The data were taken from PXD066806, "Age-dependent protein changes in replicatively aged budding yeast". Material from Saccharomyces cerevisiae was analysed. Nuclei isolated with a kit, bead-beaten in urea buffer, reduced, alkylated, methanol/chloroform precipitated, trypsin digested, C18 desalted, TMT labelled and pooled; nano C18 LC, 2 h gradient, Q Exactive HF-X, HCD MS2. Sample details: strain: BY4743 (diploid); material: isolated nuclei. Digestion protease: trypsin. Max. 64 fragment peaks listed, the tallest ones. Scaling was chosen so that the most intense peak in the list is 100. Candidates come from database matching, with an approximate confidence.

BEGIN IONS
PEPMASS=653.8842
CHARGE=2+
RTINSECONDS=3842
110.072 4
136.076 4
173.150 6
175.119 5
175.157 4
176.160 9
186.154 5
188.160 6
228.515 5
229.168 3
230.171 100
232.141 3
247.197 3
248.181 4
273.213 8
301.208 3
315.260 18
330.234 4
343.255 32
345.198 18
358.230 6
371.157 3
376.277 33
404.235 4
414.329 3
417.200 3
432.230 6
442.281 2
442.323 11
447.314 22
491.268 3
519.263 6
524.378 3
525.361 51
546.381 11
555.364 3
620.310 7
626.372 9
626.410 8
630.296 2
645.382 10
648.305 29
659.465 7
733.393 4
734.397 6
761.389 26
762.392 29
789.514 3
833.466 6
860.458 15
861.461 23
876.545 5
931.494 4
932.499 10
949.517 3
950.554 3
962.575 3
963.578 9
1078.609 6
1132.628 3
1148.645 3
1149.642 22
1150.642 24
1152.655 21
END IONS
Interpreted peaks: 230.171 = intact tag; 330.234 = y4^2; 345.198 = b1; 376.277 = y1; 404.235 = a2; 417.200 = internal SSEL; 432.230 = b2; 447.314 = y2; 491.268 = a3; 519.263 = b3; 546.381 = y3; 620.310 = a4; 630.296 = b4-H2O; 648.305 = b4; 659.465 = y4; 733.393 = a5; 761.389 = b5; 860.458 = b6; 931.494 = b7; 962.575 = y7
Peptide matches:
#1 [+229.1629]-DSSELVAK[+229.1629] (very high, 99%)
Precursor mass error: -0.6 ppm
Share of listed intensity explained: 43%
Protein: T-complex protein 1 subunit alpha (TCP1, P12612)
Location: 469-476
Precursor neutral mass: 1305.754 Da